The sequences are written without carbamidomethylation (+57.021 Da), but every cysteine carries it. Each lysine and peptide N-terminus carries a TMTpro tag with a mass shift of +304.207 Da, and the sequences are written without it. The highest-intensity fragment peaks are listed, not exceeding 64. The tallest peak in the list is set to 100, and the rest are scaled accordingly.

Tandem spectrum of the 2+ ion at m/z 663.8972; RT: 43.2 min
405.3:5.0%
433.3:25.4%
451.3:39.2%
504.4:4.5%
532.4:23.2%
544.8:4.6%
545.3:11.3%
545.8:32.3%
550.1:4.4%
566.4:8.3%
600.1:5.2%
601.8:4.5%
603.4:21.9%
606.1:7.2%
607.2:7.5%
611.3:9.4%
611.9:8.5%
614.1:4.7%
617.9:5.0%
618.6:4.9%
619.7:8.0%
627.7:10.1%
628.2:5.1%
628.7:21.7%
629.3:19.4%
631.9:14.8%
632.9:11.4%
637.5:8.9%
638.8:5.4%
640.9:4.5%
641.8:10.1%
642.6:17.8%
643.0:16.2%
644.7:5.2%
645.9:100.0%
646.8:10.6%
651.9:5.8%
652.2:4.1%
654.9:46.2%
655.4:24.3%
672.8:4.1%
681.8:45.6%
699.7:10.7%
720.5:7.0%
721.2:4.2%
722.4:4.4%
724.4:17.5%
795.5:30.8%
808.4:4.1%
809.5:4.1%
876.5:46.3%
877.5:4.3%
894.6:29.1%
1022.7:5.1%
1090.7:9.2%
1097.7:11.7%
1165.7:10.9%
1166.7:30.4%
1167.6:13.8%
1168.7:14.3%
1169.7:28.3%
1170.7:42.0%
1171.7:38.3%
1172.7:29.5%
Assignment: QVAGTDK, 0.95
Mods: only the fixed ones | Chemical formula: C45[13C]14H101N11[15N]4O18 | Explained intensity: 29% | Cleavages seen: 5 of 6 | Protein match: Aldehyde dehydrogenase (KY5_5045c, A0A291QF28) | Protein's organism: Streptomyces formicae
Annotated peaks:
m/z 451.3: y1
m/z 566.4: y2
m/z 724.4: y4
m/z 795.5: y5
m/z 894.6: y6
m/z 433.3: b1
m/z 532.4: b2
m/z 603.4: b3
m/z 876.5: b6
m/z 405.3: a1
m/z 504.4: a2
m/z 654.9: precursor-H2O(2+)

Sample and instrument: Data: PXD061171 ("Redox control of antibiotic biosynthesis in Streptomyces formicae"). The sample was obtained from Streptomyces formicae. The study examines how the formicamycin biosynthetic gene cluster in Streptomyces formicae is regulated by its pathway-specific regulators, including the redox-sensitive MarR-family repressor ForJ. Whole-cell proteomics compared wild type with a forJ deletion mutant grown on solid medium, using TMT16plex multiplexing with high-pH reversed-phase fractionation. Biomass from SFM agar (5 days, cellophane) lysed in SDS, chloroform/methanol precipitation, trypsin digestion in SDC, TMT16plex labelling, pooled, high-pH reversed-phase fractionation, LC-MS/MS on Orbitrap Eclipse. The sample: material: whole-cell biomass; medium: SFM agar; time: 5 days growth. The protein sample was treated with trypsin for digestion. Tandem mass spectra were obtained on Orbitrap Eclipse by means of CID fragmentation. Expect fragment mass errors of up to 0.5 m/z.